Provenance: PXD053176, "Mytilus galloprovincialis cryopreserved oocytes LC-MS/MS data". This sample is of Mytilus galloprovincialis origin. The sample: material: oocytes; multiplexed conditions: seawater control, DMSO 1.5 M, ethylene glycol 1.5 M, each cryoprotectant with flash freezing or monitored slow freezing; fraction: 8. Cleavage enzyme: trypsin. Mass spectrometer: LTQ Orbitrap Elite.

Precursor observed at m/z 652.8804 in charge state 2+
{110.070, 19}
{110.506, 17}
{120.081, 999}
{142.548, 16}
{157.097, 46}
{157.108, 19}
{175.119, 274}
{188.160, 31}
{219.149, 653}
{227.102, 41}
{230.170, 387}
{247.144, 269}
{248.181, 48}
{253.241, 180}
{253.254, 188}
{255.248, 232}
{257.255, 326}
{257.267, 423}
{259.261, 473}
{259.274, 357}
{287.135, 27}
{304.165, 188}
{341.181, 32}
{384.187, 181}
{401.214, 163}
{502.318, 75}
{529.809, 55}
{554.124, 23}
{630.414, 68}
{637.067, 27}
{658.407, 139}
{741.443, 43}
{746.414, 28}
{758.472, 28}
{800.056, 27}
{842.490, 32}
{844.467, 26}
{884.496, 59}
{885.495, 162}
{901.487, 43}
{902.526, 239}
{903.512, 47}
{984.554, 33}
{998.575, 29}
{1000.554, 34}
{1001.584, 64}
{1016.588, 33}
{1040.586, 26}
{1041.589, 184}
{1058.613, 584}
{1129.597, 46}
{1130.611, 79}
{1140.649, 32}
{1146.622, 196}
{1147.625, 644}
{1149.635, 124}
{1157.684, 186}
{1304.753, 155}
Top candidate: FVGVGSK[TMT6plex]PER [very strong]
Calculated mass: 1303.7451 Da
Cleavages seen: 7 of 9
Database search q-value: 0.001
Source protein: Vitellogenin (MGAL_10B083961, A0A8B6F3S5)
Protein positions: 1226-1235
Neutral mass: 1303.746 Da
Peak annotations:
120.08: imm F
157.10: int. VG
157.11: y1-H2O
175.12: y1
219.15: a2
227.10: int. PE
230.17: intact tag
247.14: b2
287.14: y2-NH3
304.17: b3
384.19: y3-NH3
401.21: y3
502.32: int. GSK[TMT6plex]
529.81: y8 2+
741.44: y4-NH3
758.47: y4
885.50: y6-NH3
902.53: y6
1041.59: y8-NH3
1058.61: y8
1140.65: y9-NH3
1157.68: y9
1304.75: p